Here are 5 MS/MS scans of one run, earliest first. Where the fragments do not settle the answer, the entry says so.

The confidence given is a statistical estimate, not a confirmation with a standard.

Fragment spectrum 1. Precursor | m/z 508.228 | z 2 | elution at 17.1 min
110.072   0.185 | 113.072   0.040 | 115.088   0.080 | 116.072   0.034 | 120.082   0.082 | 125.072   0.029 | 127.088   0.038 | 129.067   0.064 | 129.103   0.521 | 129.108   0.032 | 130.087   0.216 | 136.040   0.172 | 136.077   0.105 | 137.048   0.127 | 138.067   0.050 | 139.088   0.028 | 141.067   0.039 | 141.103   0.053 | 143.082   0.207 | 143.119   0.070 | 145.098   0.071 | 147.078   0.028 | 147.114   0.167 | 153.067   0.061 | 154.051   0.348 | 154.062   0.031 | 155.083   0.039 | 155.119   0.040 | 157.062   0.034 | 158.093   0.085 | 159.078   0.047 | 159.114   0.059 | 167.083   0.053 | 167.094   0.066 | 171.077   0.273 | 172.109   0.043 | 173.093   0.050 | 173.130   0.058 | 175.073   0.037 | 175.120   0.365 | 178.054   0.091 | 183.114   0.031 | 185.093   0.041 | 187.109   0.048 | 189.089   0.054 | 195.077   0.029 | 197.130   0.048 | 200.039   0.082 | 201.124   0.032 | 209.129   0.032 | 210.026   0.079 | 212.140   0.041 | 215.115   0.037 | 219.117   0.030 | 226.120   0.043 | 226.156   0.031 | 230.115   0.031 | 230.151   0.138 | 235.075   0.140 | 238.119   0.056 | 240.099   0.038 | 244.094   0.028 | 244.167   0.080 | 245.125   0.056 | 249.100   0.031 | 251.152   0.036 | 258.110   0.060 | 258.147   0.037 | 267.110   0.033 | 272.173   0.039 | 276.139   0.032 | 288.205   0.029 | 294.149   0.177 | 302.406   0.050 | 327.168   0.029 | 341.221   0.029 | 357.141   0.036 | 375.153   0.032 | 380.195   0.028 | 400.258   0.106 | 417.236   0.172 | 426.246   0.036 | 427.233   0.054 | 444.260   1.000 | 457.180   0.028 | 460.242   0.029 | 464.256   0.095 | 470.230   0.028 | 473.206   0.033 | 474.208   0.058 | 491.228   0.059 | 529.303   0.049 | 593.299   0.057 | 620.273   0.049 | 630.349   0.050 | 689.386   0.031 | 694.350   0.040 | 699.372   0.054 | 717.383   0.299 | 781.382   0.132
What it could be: {"SM[+15.9949]STEGLM[+15.9949]K": "90%"}
Monoisotopic mass: 1014.4362 Da
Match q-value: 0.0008
Protein: Citrate synthase, mitochondrial (CS, O75390)
Residues whose order the peaks leave open: S1-M2, G6-L7
Annotated peaks: 129.10 (y1-H2O+), 130.09 (y1-NH3+), 147.11 (y1+), 171.08 (b2-CH4SO+), 230.15 (y2-CH4SO+), 235.08 (b2+), 258.11 (b3-CH4SO+), 276.14 (y2-H2O+), 294.15 (y2+), 400.26 (y4-CH4SO+), 464.26 (y4+), 529.30 (y5-CH4SO+), 593.30 (y5+), 630.35 (y6-CH4SO+), 694.35 (y6+), 717.38 (y7-CH4SO+), 781.38 (y7+)

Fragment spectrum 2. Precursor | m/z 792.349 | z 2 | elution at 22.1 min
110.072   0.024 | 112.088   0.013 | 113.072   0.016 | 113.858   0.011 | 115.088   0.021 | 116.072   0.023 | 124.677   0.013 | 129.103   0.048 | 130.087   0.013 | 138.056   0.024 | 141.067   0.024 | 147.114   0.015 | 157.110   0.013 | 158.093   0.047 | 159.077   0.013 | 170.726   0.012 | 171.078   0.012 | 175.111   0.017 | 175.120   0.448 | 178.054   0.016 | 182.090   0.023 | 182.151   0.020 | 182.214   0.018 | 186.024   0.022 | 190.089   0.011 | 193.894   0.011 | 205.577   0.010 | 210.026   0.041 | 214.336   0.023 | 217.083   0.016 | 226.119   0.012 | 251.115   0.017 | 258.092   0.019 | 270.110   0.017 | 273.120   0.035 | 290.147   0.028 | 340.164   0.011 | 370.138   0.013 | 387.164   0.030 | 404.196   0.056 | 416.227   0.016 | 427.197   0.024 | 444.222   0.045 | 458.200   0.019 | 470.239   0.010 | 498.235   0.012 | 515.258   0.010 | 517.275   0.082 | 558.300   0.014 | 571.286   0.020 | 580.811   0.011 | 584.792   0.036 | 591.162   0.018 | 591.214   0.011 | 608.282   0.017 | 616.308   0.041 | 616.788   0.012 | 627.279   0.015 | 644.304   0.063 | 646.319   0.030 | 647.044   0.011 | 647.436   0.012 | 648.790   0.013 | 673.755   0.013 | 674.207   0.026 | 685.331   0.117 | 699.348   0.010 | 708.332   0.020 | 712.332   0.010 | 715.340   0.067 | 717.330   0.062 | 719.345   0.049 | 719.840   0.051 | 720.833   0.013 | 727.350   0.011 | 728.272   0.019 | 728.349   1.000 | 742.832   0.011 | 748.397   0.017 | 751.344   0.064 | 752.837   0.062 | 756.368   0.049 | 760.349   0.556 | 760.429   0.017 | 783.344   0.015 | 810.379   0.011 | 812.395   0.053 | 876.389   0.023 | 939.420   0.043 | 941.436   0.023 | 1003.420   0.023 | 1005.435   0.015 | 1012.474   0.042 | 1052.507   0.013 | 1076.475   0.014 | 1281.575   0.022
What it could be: {"ASERAEM[+15.9949]M[+15.9949]ELNDR": "99%"}
Monoisotopic mass: 1582.6716 Da
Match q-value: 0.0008
Protein: Glial fibrillary acidic protein (GFAP, P14136)
Residues whose order the peaks leave open: A1-S2, L10-N11
Annotated peaks: 112.09 (immonium R-NH3), 141.07 (b2-H2O+), 157.11 (y1-H2O+), 158.09 (y1-NH3+), 159.08 (b2+), 175.12 (y1+), 270.11 (b3-H2O+), 273.12 (y2-NH3+), 290.15 (y2+), 387.16 (y3-NH3+), 416.23 (a4+), 427.20 (b4-NH3+), 444.22 (b4+), 498.24 (b5-NH3+), 515.26 (b5+), 517.28 (y4+), 616.31 (a6+), 616.79 (y10-CH4SO++), 627.28 (b6-NH3+), 644.30 (b6+), 646.32 (y5+), 648.79 (y10++), 760.35 (precursor-CH4SO++), 783.34 (precursor-H2O++), 876.39 (y7-CH4SO+), 1003.42 (b9-CH4SO+), 1005.44 (y8-CH4SO+), 1076.48 (y9-CH4SO+)

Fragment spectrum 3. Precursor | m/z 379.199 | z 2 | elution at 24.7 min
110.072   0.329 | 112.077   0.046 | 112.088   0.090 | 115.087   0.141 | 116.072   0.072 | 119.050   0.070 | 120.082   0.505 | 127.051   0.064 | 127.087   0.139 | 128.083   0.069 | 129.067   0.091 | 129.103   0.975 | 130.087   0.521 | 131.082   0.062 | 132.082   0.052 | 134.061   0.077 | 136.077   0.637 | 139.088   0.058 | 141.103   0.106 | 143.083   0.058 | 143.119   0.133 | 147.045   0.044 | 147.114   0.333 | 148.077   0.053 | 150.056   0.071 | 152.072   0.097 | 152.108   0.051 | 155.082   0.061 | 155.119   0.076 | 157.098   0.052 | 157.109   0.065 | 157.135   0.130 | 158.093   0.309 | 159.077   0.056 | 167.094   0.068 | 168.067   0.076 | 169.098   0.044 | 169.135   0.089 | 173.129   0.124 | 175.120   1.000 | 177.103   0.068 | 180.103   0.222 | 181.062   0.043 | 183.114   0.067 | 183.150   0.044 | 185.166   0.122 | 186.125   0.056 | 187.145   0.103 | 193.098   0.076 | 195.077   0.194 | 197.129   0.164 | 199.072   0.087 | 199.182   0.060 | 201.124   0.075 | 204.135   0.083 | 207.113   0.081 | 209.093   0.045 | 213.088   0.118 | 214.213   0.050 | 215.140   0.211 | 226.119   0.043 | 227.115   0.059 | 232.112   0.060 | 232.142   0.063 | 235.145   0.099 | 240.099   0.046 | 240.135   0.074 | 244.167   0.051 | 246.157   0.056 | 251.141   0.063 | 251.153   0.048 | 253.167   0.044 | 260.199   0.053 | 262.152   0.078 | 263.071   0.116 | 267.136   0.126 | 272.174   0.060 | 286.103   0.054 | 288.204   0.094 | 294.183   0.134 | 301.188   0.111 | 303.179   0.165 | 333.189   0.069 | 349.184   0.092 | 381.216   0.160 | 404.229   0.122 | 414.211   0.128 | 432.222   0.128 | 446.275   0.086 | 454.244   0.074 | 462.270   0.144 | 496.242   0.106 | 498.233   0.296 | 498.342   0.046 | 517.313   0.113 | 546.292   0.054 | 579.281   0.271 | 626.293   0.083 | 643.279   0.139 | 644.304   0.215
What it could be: {"[-17.0265]-QELAASR": "90%"}
Monoisotopic mass: 756.3766 Da
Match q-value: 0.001
Protein: TNFAIP3-interacting protein 2 (TNIP2, Q8NFZ5)
Residues whose order the peaks leave open: Q1-E2
Annotated peaks: 112.09 (immonium R-NH3), 157.11 (y1-H2O+), 158.09 (y1-NH3+), 175.12 (y1+), 213.09 (a2+), 262.15 (y2+), 333.19 (y3+), 404.23 (y4+), 496.24 (b5+), 517.31 (y5+)

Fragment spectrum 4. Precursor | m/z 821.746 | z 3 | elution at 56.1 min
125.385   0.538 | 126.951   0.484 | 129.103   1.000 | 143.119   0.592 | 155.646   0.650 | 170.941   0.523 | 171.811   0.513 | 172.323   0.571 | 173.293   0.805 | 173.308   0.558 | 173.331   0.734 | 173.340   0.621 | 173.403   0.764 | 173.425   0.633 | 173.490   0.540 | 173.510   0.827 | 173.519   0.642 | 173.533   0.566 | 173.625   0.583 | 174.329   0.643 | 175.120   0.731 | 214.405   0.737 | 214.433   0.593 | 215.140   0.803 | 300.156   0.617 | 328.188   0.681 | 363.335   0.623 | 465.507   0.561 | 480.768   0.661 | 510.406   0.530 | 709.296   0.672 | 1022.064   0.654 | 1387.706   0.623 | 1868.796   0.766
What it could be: unknown

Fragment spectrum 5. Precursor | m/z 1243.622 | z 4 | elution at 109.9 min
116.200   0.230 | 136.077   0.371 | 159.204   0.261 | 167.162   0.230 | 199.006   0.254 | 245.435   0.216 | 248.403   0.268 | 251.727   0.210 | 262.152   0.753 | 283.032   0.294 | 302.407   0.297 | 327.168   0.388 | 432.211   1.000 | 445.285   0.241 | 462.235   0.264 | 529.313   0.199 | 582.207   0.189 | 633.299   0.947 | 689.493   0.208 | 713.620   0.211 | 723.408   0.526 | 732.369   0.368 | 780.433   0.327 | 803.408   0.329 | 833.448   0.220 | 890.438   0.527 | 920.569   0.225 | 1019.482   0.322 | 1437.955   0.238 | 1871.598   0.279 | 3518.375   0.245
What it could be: unassigned

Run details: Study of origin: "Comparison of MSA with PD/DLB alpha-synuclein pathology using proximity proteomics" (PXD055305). The sample was sourced from Homo sapiens. Experimental condition: material: post-mortem brain sections (striatum and midbrain, pooled); extract: streptavidin bead capture of BAR-biotinylated proteins. Enzymatic digestion was performed using trypsin. The mass spectrometer used was Orbitrap Fusion, with HCD as the fragmentation method.